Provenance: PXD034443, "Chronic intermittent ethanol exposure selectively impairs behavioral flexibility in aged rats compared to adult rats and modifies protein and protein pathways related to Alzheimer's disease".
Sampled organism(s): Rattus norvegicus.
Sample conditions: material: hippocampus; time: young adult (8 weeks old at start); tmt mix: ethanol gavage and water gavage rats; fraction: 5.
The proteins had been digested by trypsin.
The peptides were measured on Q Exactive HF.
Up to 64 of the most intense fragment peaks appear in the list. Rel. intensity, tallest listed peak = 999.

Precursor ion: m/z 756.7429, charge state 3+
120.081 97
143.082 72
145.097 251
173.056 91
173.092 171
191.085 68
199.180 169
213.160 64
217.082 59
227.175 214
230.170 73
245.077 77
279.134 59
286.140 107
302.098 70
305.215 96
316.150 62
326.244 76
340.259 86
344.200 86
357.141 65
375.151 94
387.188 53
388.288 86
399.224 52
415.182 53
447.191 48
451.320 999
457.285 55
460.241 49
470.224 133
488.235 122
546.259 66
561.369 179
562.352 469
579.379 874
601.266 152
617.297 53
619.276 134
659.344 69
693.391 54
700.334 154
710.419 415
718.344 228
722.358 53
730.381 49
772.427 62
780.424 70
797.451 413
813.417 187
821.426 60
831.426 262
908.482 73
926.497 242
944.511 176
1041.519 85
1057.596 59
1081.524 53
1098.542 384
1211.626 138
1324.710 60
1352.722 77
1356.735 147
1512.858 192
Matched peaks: 451.320 = y1; 579.379 = y2; 710.419 = y3; 797.451 = y4; 926.497 = y5; 1041.519 = y6; 1098.542 = y7; 1211.626 = y8; 1324.710 = y9; 173.092 = b2; 375.151 = b4; 488.235 = b5; 619.276 = b6; 718.344 = b7; 831.426 = b8; 944.511 = b9; 1057.596 = b10; 561.369 = y2-H2O; 562.352 = y2-NH3; 693.391 = y3-NH3; 780.424 = y4-NH3; 908.482 = y5-H2O; 1081.524 = y7-NH3; 357.141 = b4-H2O; 470.224 = b5-H2O; 601.266 = b6-H2O; 700.334 = b7-H2O; 813.417 = b8-H2O; 145.097 = a2; 460.241 = a5; 173.056 = internal GD; 199.180 = internal LL-CO; 213.160 = internal VL; 217.082 = internal ES; 227.175 = internal LL; 245.077 = internal DE; 286.140 = internal LGD; 302.098 = internal GDE; 316.150 = internal SDL; 326.244 = internal VLL; 340.259 = internal LLL; 344.200 = internal LMV; 387.188 = internal ASDL; 399.224 = internal LLGD; 415.182 = internal LGDE; 447.191 = internal SDLM; 457.285 = internal LMVL; 305.215 = cleaved tag
Candidate: TASDLMVLLLLGDESMQK(+304.21) - almost certain, 99%
Modifications: a TMTpro tag on K18
Elemental formula: C92[13C]7H171N21[15N]2O32S2
Calculated monoisotopic mass: 2267.2077 Da
Bond coverage: 15 of 17
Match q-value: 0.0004
Observed mass: 2267.207 Da